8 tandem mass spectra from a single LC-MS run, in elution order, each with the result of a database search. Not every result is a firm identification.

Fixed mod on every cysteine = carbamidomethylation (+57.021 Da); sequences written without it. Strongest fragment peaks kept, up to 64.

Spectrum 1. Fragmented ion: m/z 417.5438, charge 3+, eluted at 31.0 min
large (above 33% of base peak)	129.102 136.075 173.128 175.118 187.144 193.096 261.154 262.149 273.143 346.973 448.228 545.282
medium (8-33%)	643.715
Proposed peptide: GYKLDEPWSR (prob. 90%)
Elemental formula: C57H83N15O17 | Theoretical neutral mass: 1249.6091 Da | Mass error: +0.3 ppm | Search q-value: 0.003 | Taxon: Mycolicibacterium smegmatis
Identified fragments:
136.08	imm. Y
175.12	y1
193.10	a2
262.15	y2
273.14	y4 2+
448.23	y3
545.28	y4

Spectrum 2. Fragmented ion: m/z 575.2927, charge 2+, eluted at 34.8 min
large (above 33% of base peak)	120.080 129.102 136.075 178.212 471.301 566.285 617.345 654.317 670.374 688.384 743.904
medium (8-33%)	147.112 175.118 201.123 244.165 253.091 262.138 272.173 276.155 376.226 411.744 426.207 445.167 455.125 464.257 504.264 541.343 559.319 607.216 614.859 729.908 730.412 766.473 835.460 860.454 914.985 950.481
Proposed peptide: unidentified

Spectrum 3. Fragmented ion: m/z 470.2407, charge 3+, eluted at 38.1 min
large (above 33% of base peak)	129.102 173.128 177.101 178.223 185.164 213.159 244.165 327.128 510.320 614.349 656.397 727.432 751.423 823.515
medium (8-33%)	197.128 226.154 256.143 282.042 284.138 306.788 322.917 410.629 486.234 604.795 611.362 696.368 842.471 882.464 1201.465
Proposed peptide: TVPDNMGMLFRK (prob. 85%)
Elemental formula: C61H101N17O17S2 | Theoretical neutral mass: 1407.7003 Da | Mass error: -0.0 ppm | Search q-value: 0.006 | Taxon: Mycolicibacterium smegmatis
Identified fragments:
129.10	y1-H2O
173.13	a2
604.80	y10 2+
751.42	y6
882.46	y7

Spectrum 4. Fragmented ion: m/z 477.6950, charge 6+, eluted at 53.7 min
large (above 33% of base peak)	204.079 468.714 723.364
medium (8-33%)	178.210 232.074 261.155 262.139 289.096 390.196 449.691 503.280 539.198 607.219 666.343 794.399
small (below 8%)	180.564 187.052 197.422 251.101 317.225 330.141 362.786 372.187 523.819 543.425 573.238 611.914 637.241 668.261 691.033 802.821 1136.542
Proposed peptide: unidentified

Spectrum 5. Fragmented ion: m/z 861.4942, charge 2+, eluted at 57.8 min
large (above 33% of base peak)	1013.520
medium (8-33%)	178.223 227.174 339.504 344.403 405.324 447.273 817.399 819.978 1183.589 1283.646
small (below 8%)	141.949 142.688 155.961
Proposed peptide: LLLVNGVPVVADDELR (prob. 90%)
Elemental formula: C77H132N20O24 | Theoretical neutral mass: 1720.9723 Da | Mass error: +0.9 ppm | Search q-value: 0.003 | Taxon: Mycolicibacterium smegmatis
Identified fragments:
227.17	b2
817.40	y7
1013.52	y9
1283.65	y12

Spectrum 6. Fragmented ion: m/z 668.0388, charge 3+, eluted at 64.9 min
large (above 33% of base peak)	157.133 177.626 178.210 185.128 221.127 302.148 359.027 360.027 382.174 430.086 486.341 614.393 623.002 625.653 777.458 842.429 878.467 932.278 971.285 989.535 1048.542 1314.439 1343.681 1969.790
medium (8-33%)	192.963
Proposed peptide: no peptide assigned

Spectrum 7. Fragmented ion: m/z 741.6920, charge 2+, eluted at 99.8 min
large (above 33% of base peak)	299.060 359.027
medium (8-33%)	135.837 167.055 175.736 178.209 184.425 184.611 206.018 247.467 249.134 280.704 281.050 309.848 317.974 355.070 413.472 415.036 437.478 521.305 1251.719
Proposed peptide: no confident match

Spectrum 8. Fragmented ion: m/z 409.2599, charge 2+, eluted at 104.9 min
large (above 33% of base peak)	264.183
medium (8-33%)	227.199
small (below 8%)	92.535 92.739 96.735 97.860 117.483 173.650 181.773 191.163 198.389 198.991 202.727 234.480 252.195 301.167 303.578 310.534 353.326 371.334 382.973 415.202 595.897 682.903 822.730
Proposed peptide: no peptide assigned

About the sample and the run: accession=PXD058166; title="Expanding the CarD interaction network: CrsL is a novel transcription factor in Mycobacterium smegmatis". The sample under study is from Mycolicibacterium smegmatis. Recorded for this sample: material: cells; genotype: CarD-FLAG; treatment: anhydrotetracycline induction; dose: 1 ng/mL anhydrotetracycline; time: stationary phase (24 h); medium: Middlebrook 7H9 with 0.2% glycerol and 0.05% Tween 80; extract: anti-FLAG immunoprecipitation eluate. Proteolytic enzyme: trypsin. Instrument: Orbitrap Fusion Lumos, HCD.